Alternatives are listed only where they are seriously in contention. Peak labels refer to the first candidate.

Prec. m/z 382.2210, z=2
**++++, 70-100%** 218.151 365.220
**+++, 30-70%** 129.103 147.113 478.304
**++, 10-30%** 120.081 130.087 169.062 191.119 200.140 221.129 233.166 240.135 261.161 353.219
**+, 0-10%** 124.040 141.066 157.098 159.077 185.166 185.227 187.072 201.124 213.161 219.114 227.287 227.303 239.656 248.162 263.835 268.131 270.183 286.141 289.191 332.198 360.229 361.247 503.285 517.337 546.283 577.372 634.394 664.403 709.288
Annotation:
* 147.113 = y1
* 218.151 = y2
* 365.220 = y3
* 478.304 = y4
* 239.656 = y4^2
* 577.372 = y5
* 289.191 = y5^2
* 634.394 = y6
* 187.072 = b2
* 286.141 = b3
* 129.103 = y1-H2O
* 130.087 = y1-NH3
* 200.140 = y2-H2O
* 201.124 = y2-NH3
* 169.062 = b2-H2O
* 268.131 = b3-H2O
* 159.077 = a2
* 157.098 = int GV
* 185.166 = int VL-CO
* 191.119 = int FA-CO
* 213.161 = int VL
* 219.114 = int FA
* 233.166 = int LF-CO
* 261.161 = int LF
* 270.183 = int GVL
* 332.198 = int LFA
* 360.229 = int VLF
* 120.081 = imm F
Ranking:
- EGVLFAK: confident
Modifications: none
Molecular formula: C36H58N8O10
Bond coverage: 6 of 6
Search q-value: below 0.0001
Source protein: Small ribosomal subunit protein eS10y (RPS10B, Q9FFS8)
Location: 18-24
Protein's organism: Arabidopsis thaliana
Observed mass: 762.427 Da
Order taken from the database: none

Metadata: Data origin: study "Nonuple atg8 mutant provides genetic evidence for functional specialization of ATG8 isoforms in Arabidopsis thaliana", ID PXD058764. The analysed material came from Arabidopsis thaliana. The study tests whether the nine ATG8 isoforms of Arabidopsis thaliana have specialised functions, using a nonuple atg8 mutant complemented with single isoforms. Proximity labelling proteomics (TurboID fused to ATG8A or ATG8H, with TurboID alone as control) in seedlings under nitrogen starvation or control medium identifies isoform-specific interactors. The sample: strain: Col-0; material: seedlings, 7-day-old; extract: streptavidin pull-down of biotinylated proteins, on-bead trypsin digest. Digested with trypsin. Recorded with HCD fragmentation (instrument: Orbitrap Exploris 480).